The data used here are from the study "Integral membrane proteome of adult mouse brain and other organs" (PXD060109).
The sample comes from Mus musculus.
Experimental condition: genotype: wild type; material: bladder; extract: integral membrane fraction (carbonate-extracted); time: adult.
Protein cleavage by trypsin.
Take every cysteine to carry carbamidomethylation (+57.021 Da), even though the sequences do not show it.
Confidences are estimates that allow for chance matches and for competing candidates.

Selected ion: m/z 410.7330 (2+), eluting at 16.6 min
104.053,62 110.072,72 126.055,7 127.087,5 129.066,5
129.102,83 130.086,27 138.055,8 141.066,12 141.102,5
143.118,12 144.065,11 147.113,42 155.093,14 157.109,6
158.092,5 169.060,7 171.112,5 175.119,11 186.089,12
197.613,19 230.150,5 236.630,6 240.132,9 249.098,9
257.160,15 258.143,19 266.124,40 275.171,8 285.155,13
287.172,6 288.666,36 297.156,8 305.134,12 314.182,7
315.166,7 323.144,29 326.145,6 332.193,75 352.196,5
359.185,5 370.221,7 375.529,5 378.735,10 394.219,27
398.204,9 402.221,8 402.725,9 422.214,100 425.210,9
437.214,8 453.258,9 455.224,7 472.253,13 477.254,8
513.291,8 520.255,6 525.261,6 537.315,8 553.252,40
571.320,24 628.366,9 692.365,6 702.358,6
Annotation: y1-H2O = 129.10, Imm-M = 104.05, y1 = 147.11, y1-NH3 = 130.09, y2-H2O = 258.14, precursor-CH4SO^2 = 378.74, y6-CH4SO = 628.37, precursor-NH3^2 = 402.22, y6 = 692.37
Interpretation: KGM[+15.9949]LVEK
Confidence: 0.90
Modifications: oxidation on M3
Formula: C35H65N9O11S
Monoisotopic mass: 819.4524 Da
Precursor error: -1.2 ppm
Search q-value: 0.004
Species: Mus musculus
Residues the ladder does not order: G2-E6